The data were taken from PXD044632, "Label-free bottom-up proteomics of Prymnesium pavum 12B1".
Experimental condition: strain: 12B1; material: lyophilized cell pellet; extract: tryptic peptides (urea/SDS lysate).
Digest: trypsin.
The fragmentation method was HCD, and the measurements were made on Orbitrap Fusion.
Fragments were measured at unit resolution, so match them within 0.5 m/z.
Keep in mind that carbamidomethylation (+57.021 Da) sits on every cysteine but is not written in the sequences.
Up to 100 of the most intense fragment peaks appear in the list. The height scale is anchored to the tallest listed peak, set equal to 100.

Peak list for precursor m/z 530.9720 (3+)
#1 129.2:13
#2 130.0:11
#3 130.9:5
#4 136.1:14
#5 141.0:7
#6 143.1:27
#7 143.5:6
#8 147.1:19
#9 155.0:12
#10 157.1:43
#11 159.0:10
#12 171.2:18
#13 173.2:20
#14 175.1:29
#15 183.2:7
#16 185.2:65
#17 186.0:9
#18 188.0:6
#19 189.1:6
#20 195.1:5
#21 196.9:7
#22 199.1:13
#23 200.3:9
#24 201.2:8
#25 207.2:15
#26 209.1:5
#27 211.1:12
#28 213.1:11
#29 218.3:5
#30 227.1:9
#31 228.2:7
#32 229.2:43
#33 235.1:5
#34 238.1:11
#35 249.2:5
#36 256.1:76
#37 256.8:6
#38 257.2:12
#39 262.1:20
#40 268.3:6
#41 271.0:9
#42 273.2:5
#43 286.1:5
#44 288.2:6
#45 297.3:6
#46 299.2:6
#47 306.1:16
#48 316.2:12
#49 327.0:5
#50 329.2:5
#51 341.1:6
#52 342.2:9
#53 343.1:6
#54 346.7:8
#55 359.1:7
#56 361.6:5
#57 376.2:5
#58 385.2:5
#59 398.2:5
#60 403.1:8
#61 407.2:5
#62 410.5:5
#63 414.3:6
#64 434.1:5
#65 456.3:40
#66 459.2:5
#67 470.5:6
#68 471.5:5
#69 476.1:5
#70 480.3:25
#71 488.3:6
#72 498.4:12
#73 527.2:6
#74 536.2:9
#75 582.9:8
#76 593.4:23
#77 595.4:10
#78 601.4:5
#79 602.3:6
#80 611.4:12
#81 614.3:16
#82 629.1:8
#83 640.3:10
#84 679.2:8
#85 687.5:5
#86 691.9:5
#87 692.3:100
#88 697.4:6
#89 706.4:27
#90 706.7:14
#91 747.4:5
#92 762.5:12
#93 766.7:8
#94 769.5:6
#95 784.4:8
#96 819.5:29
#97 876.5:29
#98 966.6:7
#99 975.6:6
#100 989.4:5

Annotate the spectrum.
175.1 y(1) +R | 288.2 y(2) +I | 456.3 y(4) +PA | 593.4 y(5) +H | 706.4 y(6) +I | 819.5 y(7) +L | 966.6 y(8) +F | 582.9 y(10)++ +PT | 611.4 y(11)++ +G | 143.1 b(2) +AA | 157.1 y(1)-H2O | 342.2 y(3)-NH3 or a(5)

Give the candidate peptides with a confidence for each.
AAGGIGPTFLIHPAIR - 99%

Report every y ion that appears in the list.
y1, y2, y4, y5, y6, y7, y8, y10 and y11.